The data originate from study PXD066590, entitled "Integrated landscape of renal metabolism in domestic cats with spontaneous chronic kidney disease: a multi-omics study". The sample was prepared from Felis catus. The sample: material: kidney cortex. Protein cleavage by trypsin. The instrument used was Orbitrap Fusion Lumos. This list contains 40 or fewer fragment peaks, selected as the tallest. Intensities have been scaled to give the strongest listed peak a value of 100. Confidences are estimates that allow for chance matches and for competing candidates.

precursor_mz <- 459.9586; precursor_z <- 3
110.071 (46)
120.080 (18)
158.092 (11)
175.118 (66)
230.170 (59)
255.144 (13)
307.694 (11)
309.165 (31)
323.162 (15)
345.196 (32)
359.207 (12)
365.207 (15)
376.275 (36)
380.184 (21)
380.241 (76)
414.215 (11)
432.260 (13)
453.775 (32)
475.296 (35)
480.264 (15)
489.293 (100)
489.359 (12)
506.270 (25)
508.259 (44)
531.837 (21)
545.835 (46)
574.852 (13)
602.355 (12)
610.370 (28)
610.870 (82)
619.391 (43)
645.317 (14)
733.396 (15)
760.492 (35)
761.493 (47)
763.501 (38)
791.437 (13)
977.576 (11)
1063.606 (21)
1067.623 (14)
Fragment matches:
175.118	y1 +R
619.391	y5
791.437	y7 +GD
380.241	b3++ +[TMT6plex]-K[TMT6plex]GD
453.775	b4++ +F
977.576	b5 +A
489.293	b5++
545.835	b6++ +I
158.092	y1-NH3
120.080	immonium F
230.170	intact tag
Interpretation: [TMT6plex]-K[TMT6plex]GDFAIIR, confident
Chemical formula: C58[13C]8H110N14[15N]2O15
Explained intensity: 39%
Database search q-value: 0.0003
From protein: 2-oxoadipate dehydrogenase complex component E1 (DHTKD1, A0ABI7Y358)
Protein's organism: Felis catus
Neutral mass: 1376.854 Da
Order taken from the database: G2-D3